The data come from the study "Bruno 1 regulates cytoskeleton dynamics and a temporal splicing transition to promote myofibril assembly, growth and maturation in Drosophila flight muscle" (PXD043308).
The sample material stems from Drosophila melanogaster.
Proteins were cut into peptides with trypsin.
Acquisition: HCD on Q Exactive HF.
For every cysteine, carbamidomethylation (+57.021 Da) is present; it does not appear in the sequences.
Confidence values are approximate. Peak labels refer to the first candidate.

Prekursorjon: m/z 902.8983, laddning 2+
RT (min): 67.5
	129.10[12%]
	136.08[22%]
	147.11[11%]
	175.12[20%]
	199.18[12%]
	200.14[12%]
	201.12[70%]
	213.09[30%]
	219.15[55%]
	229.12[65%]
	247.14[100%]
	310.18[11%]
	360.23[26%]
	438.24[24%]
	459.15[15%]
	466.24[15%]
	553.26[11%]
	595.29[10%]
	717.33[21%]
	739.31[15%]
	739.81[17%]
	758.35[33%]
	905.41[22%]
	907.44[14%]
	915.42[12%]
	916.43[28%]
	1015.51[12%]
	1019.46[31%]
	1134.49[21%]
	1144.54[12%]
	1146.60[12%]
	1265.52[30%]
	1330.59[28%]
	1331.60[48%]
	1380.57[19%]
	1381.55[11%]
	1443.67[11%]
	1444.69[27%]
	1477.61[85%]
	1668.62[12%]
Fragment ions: 175.12 (y1 +R), 466.24 (y3 +QY), 595.29 (y4 +E), 758.35 (y5 +Y), 905.41 (y6 +F), 1019.46 (y7 +N), 1134.49 (y8 +N(deam)), 1265.52 (y9 +M), 1380.57 (y10 +D), 1477.61 (y11 +P), 739.31 (y11²⁺), 229.12 (b2 +DL), 310.18 (b3-H2O), 201.12 (a2), 213.09 (int. PD), 459.15 (int. PDMN(deam)), 136.08 (imm. Y), 739.81 (y11²⁺ isotope)
Plausible peptides: {"DLVPDMN(deam)NFYEQYR": 0.95}
PTMs: deamidation on N7; Elemental formula: C80H113N19O27S; Calculated monoisotopic mass: 1803.7774 Da; Precursor mass error: +2.6 ppm; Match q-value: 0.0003; Neutral mass: 1803.782 Da; Residues the ladder does not order: D1-L2, Q12-Y13